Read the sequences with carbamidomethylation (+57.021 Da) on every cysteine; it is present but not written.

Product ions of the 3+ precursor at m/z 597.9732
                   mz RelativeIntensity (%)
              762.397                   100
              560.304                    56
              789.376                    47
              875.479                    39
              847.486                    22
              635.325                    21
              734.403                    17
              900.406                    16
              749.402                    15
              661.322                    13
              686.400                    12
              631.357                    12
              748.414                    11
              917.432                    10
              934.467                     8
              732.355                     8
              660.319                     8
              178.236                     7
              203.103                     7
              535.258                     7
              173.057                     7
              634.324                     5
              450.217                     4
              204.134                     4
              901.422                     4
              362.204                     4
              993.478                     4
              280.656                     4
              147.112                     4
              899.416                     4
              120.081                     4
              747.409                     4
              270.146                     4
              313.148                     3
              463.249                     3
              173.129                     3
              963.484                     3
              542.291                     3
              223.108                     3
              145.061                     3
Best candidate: VIRDFMIQGGDPTGTGK, very high, 99%
PTMs: none | Chemical formula: C77H126N22O25S | Monoisotopic mass: 1790.8985 Da | Precursor mass error: -0.4 ppm | Share of listed intensity explained: 72% | Cleavages seen: 10 of 16 | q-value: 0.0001 | Residues the ladder does not order: V1-F5, G10-D11, G14-T15
Peak identities:
imm F: 120.08
internal GD-CO: 145.06
y1: 147.11
internal GD: 173.06
y2: 204.13
y6²⁺: 280.66
y4: 362.20
y10-H2O²⁺: 450.22
y5: 463.25
y6-H2O: 542.29
y6: 560.30
b5: 631.36
y8: 732.36
a6: 734.40
b6: 762.40
y9: 789.38
a7: 847.49
b7: 875.48
y10-H2O: 899.42
y10-NH3: 900.41
y10: 917.43

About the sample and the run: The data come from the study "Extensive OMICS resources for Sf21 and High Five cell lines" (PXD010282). Species in the dataset: Spodoptera frugiperda and Trichoplusia ni. Conditions of this sample: strain: High Five; material: cells; extract: tryptic peptides, high pH reversed-phase prefractionated; method: MaxQuant Andromeda peak list, HCD FTMS. Digestion of the proteins employed trypsin. The peak lists were processed by MaxQuant, which moves fragments of known charge to their 1+ m/z.